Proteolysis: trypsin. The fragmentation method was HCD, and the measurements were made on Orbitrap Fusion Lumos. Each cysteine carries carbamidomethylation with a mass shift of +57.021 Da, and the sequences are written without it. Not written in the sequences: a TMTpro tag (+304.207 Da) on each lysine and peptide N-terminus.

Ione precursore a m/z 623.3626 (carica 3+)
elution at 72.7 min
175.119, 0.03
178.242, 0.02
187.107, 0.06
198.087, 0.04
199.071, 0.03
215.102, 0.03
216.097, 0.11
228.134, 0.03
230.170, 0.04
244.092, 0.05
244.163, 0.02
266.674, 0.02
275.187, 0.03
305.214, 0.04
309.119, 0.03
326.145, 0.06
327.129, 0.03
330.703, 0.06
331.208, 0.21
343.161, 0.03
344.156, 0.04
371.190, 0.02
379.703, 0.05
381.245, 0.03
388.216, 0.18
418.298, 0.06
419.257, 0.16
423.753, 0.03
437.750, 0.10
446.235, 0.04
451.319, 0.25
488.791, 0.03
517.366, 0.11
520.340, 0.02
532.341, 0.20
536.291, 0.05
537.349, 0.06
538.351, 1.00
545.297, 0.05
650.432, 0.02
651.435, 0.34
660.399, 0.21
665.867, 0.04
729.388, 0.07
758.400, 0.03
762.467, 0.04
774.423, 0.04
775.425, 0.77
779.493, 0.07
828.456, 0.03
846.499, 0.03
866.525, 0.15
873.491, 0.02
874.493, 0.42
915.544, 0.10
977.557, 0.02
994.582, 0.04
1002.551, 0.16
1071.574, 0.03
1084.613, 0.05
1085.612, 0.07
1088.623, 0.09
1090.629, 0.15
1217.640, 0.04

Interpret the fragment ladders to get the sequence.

For precursor m/z 623.3626 and charge 3+: neutral mass 1867.066 Da.

y ladder (C-terminus first), start = water + proton (19.018):
y1 451.319: +432.301 = K(+304.21)
y2 538.351: +87.032 = S
y3 651.435: +113.084 = L/I
y4 779.493: +128.058 = Q
y5 866.525: +87.032 = S
y6 994.582: +128.057 = Q
Mass difference, last y ion to MH+: 873.49 = a gap that this step does not resolve

The b ions, taken from the N-terminus, build up from a proton (1.007):
b1 419.257: +418.250 = N with the terminal +304.21
b2 532.341: +113.084 = L/I
b3 660.399: +128.058 = Q
b4 775.425: +115.026 = D
b5 874.493: +99.068 = V
b6 1002.551: +128.058 = Q
b8 1217.640: +215.089 = a gap that could be N + T, or Q + S
Remaining mass between the last b ion and MH+ - H2O: 632.42 = a gap that this step does not resolve

For the matched peptide, NIQDVQSQISK, the calculated mass is 1867.066 Da. Caveat: nothing in these steps tells L from I.

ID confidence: 99%
Peak labels: 187.11 DV-CO internal, 198.09 QS-H2O internal, 215.10 DV internal, 216.10 QS internal, 228.13 VQ internal, 244.09 QD internal, 305.21 whole tag, 326.15 QSQ-H2O internal, 343.16 QDV internal, 344.16 QSQ internal, 381.25 y4-H2O++, 419.26 b1, 451.32 y1, 488.79 y6-H2O++, 520.34 y2-H2O, 532.34 b2, 538.35 y2, 651.44 y3, 660.40 b3, 758.40 b4-NH3, 762.47 y4-NH3, 775.43 b4, 779.49 y4, 846.50 a5, 866.53 y5, 874.49 b5, 977.56 y6-NH3, 994.58 y6, 1002.55 b6, 1071.57 b7-H2O, 1217.64 b8